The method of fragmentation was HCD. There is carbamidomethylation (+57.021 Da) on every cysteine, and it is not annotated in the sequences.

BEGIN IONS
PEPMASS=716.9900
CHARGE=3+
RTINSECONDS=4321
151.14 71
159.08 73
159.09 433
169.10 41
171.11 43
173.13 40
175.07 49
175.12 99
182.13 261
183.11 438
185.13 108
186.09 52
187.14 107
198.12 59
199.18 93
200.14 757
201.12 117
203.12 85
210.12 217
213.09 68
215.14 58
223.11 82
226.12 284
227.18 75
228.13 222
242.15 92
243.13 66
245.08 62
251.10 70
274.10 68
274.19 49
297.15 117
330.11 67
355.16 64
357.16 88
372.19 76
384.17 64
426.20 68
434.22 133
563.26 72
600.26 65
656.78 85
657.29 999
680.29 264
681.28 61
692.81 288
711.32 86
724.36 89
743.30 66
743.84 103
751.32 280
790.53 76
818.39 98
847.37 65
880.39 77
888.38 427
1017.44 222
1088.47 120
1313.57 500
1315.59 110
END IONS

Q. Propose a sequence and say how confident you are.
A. QVYSWTAPQAEHAMDCVR 99%

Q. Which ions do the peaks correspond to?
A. {"175.12": "y1", "274.19": "y2", "434.22": "y3", "680.29": "y5", "751.32": "y6", "888.38": "y7", "1017.44": "y8", "1088.47": "y9", "1313.57": "y11", "657.29": "y11^2", "692.81": "y12^2", "228.13": "b2", "600.26": "y10-17^2", "210.12": "b2-18", "818.39": "b7-18", "200.14": "a2", "711.32": "precursor-17^3", "169.10": "internal-AP", "198.12": "internal-PQ-28", "223.11": "internal-YS-28", "226.12": "internal-PQ", "251.10": "internal-YS", "297.15": "internal-APQ", "426.20": "internal-PQAE", "563.26": "internal-PQAEH", "159.09": "immonium W"}

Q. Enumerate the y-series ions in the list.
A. y1, y2, y3, y5, y6, y7, y8, y9, y11 and y12.